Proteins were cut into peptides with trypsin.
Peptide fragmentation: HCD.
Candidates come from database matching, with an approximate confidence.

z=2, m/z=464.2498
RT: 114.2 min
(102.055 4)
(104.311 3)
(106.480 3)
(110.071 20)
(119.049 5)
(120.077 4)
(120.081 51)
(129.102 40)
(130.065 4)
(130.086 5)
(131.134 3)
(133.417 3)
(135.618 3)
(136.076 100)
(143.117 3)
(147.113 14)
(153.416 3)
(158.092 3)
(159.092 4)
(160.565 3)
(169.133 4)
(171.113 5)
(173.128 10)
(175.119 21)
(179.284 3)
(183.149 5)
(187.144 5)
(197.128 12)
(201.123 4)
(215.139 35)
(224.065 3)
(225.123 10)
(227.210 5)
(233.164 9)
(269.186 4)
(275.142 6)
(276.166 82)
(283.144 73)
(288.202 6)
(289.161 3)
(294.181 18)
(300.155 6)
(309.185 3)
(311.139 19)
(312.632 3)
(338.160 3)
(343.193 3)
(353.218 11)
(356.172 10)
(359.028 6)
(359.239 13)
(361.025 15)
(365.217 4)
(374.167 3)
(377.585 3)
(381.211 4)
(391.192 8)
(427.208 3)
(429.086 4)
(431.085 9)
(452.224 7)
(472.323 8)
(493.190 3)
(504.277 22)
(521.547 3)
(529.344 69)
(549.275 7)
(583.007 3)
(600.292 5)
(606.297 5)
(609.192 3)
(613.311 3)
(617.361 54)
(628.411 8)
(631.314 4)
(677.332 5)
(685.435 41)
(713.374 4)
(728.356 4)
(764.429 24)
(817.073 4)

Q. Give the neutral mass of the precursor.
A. 926.485 Da, from (m/z − 1.00728) × 2.

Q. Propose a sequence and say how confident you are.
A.
1. YFILDTR - 99%

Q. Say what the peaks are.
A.
ion	m/z
y1	175.119
y2	276.166
y3	391.192
y4	504.277
y5	617.361
y5++	309.185
y6	764.429
b2	311.139
y1-NH3	158.092
y3-NH3	374.167
a2	283.144
F immonium	120.081
Y immonium	136.076
Likely co-fragmented peptide: ELGVGIALR, charge 2, m/z 464.28; its peaks: y2 288.202, b3 300.155, y3 359.239, y4 472.323, y5 529.344, y6 628.411, y7 685.435